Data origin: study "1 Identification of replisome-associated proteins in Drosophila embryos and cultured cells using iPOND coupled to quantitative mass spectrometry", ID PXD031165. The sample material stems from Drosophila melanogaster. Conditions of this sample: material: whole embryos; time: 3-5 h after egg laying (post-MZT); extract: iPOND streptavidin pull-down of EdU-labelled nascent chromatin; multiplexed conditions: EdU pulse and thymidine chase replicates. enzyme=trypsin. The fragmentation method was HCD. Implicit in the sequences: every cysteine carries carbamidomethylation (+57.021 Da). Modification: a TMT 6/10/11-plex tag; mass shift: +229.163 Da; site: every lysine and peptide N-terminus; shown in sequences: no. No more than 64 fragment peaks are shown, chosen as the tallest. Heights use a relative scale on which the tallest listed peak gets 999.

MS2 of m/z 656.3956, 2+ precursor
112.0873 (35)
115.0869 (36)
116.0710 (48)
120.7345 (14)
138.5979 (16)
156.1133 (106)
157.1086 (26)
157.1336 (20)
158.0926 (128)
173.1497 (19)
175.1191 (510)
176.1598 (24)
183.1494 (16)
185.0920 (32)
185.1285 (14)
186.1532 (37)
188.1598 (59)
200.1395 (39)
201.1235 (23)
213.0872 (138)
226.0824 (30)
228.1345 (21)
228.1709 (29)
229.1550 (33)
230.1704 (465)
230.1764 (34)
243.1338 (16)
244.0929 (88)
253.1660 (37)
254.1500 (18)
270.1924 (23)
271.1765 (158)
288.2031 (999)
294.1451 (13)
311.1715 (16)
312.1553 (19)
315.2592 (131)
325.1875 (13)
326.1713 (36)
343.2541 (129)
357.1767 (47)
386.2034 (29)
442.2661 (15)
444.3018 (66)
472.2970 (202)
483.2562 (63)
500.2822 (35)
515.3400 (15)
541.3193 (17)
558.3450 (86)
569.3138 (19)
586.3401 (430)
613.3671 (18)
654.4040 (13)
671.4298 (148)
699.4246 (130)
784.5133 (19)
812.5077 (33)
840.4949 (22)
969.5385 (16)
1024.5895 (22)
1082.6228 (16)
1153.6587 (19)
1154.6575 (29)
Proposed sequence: LENILPDLR
Match probability: 99%
Other contenders: none
Theoretical neutral mass: 1310.7761 Da
Precursor mass error: +0.4 ppm
Matched intensity: 85%
Bonds covered: 7 of 8
Neutral mass: 1310.777 Da
Order not fixed by the main ion series: P6-D7
Identified fragments:
  112.0873 imm(R-NH3)
  157.1086 y1-H2O
  158.0926 y1-NH3
  175.1191 y1
  185.0920 int. PD-CO
  200.1395 int. NI-CO
  213.0872 int. PD
  226.0824 int. EN-H2O
  228.1345 int. NI
  230.1704 intact tag
  244.0929 int. EN
  270.1924 y2-H2O
  271.1765 y2-NH3
  288.2031 y2
  315.2592 a1
  326.1713 int. LPD
  343.2541 b1
  357.1767 int. ENI
  386.2034 y3-NH3
  444.3018 a2
  472.2970 b2
  483.2562 y4-NH3
  500.2822 y4
  558.3450 a3
  569.3138 b3-NH3
  586.3401 b3
  613.3671 y5
  671.4298 a4
  699.4246 b4
  784.5133 a5
  812.5077 b5
  840.4949 y7
  969.5385 y8
  1024.5895 b7